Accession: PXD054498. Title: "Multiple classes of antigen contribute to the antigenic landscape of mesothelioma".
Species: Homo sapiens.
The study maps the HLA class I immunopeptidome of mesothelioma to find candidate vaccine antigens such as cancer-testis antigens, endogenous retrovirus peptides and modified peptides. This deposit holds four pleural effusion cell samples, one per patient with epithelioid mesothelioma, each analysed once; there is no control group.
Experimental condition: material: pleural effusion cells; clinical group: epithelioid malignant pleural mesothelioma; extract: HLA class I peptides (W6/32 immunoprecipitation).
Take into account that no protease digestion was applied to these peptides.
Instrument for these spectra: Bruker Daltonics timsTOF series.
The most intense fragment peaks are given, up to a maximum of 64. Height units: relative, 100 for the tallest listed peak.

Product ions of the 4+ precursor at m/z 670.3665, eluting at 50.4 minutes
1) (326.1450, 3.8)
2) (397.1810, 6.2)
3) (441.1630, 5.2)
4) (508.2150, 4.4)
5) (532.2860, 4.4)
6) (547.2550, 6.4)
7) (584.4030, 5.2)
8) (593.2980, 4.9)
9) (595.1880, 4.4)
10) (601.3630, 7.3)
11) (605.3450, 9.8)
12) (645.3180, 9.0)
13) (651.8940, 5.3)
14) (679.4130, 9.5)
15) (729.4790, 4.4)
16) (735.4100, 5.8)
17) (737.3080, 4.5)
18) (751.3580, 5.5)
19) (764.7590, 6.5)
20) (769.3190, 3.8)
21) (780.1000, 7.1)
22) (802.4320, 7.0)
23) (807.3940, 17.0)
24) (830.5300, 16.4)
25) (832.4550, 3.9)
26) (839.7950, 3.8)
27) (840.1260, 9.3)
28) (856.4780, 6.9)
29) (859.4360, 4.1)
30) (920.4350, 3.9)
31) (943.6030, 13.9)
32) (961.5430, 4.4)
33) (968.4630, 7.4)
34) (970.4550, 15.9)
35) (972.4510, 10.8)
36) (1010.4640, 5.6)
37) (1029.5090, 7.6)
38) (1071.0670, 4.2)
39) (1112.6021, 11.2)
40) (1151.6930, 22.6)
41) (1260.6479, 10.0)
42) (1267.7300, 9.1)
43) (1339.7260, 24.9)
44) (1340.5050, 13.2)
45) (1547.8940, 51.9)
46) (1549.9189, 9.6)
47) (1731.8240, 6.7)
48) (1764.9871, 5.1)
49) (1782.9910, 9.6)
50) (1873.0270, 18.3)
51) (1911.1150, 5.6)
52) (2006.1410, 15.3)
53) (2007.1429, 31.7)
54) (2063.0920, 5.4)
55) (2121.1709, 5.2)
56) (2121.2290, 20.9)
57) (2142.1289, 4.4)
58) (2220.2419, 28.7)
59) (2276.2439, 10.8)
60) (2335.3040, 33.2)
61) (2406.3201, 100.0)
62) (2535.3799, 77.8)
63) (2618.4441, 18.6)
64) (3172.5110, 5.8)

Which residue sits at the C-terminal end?
That is leucine or isoleucine (L/I).

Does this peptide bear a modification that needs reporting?
Yes. To report: acetylation on the N-terminus.

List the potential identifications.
{"(ac)-TEADVNPKAYPLADAHLTKKLLDL": 0.99}

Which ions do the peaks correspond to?
441.16: b4-H2O
729.48: y6
769.32: b7
830.53: y7
943.60: y8
968.46: b9
1151.69: y10
1339.73: prec²⁺
1547.89: y14
1764.99: y16-NH3
2007.14: y18
2121.23: y19
2220.24: y20
2335.30: y21
2406.32: y22
2535.38: y23